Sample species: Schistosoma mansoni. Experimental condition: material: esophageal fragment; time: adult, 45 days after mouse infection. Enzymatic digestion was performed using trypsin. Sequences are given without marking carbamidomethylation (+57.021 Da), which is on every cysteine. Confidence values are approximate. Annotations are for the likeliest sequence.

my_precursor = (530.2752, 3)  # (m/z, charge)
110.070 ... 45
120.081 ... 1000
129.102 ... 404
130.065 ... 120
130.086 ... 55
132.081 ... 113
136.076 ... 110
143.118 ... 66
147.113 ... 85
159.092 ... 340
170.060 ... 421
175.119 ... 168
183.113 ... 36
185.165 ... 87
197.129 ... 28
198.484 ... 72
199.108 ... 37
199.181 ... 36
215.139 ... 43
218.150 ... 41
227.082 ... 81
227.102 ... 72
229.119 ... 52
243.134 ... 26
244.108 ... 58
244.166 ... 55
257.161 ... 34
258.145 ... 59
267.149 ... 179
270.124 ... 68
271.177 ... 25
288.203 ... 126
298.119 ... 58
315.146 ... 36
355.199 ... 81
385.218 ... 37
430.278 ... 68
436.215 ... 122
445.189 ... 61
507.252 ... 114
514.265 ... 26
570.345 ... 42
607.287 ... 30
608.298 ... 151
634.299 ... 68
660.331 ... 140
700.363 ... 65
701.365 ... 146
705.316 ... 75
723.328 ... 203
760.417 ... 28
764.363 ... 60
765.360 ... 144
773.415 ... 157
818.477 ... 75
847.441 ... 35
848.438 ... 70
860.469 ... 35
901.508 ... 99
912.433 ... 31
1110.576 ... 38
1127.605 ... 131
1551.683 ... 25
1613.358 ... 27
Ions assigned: 147.11 = y1; 660.33 = y5; 773.42 = y6; 901.51 = y7; 1127.61 = y9; 244.11 = b2; 315.15 = b3; 129.10 = y1-H2O; 130.09 = y1-NH3; 257.16 = y2-H2O; 258.15 = y2-NH3; 385.22 = y3-H2O; 514.27 = y4-NH3; 1110.58 = y9-NH3; 355.20 = int PEK; 120.08 = imm(F); 159.09 = imm(W)
Assignment: WGAFPEKLEQQQK (confident, 99%)
Calculated mass: 1587.8045 Da
Matched intensity: 42%
Bonds covered: 7 of 12
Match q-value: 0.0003
Precursor neutral mass: 1587.804 Da